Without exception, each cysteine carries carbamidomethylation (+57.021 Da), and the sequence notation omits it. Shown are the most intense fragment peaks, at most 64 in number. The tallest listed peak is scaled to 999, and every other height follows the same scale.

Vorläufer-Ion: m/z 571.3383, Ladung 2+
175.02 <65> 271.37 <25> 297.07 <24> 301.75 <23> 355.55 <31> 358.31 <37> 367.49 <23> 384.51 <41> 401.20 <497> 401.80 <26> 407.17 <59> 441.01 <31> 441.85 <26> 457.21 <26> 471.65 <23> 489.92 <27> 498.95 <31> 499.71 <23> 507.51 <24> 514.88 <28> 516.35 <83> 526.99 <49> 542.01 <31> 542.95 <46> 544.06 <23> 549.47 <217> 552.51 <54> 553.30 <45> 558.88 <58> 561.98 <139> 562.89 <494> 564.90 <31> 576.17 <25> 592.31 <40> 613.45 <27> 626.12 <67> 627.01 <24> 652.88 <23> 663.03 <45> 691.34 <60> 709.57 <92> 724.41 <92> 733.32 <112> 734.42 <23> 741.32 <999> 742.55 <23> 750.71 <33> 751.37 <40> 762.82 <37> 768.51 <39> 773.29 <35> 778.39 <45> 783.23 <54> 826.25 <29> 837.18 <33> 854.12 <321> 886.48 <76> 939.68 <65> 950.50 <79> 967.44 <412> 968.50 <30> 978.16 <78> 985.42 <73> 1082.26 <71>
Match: RVLQEDLIR
P(correct): 0.99
PTMs: none; Formula: C49H88N16O15; Calculated monoisotopic mass: 1140.6615 Da; Mass error: +0.5 ppm; Explained intensity: 52%; Backbone bonds with an ion: 7 of 8; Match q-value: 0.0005; From protein: Acetyltransferase (GNAT) family protein (C8U37_10623, A0A2T5IM43); Species: Trichococcus patagoniensis; Precursor neutral mass: 1140.662 Da
Marked peaks: y_1 = 175.02; y_3 = 401.20; y_4 = 516.35; y_6 = 773.29; y_7 = 886.48; y_8 = 985.42; b_6 = 741.32; b_7 = 854.12; b_8 = 967.44; b_6-NH3 = 724.41; b_8-NH3 = 950.50; precursor-H2O^2+ = 561.98

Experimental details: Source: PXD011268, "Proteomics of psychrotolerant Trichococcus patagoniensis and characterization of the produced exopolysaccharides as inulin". The origin of the sample is Trichococcus patagoniensis. Sample conditions: strain: DSM 18806T; material: cells; treatment: growth at 30 °C; extract: French press lysate, in-gel tryptic digest; fraction: gel slice c. For digestion, trypsin was used. Instrument and fragmentation method: LTQ Orbitrap, CID. Fragment masses are of low resolution, good to about 0.5 m/z.